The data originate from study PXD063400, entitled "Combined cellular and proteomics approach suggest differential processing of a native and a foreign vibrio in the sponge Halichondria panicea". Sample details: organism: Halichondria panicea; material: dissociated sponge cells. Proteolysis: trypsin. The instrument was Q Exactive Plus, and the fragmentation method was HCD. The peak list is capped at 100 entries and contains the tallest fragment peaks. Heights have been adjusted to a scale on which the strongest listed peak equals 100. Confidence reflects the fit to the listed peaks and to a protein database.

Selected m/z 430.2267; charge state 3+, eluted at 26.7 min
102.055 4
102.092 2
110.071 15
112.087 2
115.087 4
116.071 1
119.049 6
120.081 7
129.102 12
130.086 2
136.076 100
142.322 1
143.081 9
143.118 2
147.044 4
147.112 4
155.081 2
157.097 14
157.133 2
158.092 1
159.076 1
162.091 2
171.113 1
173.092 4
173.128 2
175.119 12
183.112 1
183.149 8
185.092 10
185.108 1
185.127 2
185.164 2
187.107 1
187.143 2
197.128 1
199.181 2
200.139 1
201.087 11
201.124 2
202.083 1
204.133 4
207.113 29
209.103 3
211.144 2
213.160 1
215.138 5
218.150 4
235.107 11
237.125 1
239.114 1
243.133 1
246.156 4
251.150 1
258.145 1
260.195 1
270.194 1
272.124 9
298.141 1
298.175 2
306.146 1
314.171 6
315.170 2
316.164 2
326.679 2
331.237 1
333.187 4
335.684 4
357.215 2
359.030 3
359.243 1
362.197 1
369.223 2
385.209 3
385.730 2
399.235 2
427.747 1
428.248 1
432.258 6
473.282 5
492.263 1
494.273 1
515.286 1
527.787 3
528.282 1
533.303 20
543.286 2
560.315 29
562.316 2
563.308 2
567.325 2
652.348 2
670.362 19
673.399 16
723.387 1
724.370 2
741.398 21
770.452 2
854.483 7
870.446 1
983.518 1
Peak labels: y1 at 175.12, y2 at 246.16, y3 at 333.19, y4 at 432.26, y5 at 533.30, y6 at 670.36, y6++ at 335.68, y7 at 741.40, y8 at 854.48, y8++ at 427.75, y9 at 983.52, y9++ at 492.26, y10++ at 527.79, y11++ at 563.31, b2 at 235.11, b3 at 306.15, y1-NH3 at 158.09, y3-NH3 at 316.16, y5-H2O at 515.29, y6-H2O at 652.35, y6-H2O++ at 326.68, y7-H2O at 723.39, y7-NH3 at 724.37, y7-H2O++ at 362.20, a2 at 207.11, int. AA-CO at 115.09, int. AA at 143.08, int. IA-CO at 157.13, int. SA at 159.08, int. AE-CO at 173.09, int. TV-CO at 173.13, int. TV-H2O at 183.11, int. IA at 185.13, int. VS at 187.11, int. AE at 201.09, int. TV at 201.12, int. AH at 209.10, int. EI-CO at 215.14, int. HT at 239.11, int. EI at 243.13, int. VSA at 258.15, int. AAE at 272.12, int. AEI at 314.17, int. AAEI at 385.21, E immonium at 102.06, H immonium at 110.07, R-NH3 immonium at 112.09, Y immonium at 136.08
ID: YAAEIAHTVSAR, probability 99%
Chemical formula: C56H89N17O18 | Monoisotopic mass: 1287.6571 Da | Precursor error: +0.9 ppm | Matched intensity: 65% | Cleavages seen: 11 of 11 | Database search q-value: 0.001 | Residues whose order the peaks leave open: none